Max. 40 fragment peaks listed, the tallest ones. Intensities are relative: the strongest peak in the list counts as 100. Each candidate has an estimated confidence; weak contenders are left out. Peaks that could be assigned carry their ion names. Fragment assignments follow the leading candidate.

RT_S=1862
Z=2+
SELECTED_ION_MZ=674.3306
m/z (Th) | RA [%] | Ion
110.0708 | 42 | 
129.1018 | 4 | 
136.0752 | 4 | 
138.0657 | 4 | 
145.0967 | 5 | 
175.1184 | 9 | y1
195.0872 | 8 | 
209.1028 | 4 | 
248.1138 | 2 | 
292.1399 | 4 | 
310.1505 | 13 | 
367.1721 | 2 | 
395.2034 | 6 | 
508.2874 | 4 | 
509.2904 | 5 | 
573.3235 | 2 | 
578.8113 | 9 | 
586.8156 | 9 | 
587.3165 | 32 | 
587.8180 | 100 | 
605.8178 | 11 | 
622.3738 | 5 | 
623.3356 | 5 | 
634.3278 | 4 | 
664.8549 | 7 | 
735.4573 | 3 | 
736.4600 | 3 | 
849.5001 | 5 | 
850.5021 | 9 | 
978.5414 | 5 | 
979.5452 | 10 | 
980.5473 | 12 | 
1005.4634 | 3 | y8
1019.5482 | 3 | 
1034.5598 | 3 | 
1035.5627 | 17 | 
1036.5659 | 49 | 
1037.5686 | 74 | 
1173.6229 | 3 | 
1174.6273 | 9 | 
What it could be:
#1 LTQEEQALMER (confidence 60%)
#2 other (confidence 40%)

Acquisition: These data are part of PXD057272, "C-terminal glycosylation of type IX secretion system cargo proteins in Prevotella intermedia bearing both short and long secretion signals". Organism of origin: Prevotella intermedia ATCC 25611 = DSM 20706. Conditions of this sample: strain: ATCC 25611; medium: brain-heart infusion and tryptic soy broth with hemin, vitamin K and cysteine; time: 24 h growth. Peptides were produced with trypsin as the protease. What were the spectra measured on? Orbitrap Fusion Lumos.